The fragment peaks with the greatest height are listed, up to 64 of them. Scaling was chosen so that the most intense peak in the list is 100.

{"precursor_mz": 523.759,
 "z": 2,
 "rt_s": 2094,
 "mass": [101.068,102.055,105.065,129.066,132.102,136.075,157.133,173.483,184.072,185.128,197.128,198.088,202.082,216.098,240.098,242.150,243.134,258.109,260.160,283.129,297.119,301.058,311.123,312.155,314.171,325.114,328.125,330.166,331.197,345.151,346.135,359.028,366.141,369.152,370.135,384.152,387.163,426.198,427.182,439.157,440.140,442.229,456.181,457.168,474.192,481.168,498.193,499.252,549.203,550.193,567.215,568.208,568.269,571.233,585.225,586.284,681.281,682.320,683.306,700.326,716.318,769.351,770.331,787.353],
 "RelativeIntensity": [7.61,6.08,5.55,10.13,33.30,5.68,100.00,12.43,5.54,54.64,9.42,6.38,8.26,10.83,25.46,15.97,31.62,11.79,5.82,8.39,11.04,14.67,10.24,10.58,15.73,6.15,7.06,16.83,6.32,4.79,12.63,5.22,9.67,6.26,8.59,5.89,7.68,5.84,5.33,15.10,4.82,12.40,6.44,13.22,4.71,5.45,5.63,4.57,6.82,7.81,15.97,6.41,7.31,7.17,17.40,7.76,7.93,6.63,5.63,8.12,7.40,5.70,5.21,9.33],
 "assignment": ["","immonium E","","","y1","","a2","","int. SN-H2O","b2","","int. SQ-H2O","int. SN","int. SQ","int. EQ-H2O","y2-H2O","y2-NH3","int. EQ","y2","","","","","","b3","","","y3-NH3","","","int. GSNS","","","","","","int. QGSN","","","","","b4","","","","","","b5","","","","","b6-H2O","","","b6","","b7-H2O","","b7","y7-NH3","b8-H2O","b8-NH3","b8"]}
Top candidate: ALEQGSNSQL 99%
PTMs: none
Chemical formula: C42H71N13O18
Share of listed intensity explained: 59%
Bonds covered: 8 of 9
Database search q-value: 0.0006
Protein's organism: Homo sapiens
Measured neutral mass: 1045.503 Da
Stretches of unproven order: A1-L2

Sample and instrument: Source organism: Homo sapiens. Sample conditions: run type: fraction series; strain: SK-N-MC expressing HLA-A*02:01; material: cells; health: Ewing sarcoma; treatment: untreated; extract: HLA class I peptides (bb7.2 immunoprecipitation); fraction: 10. Protease treatment was omitted before the peptides were measured. The mass spectrometer used for acquisition was Orbitrap Fusion.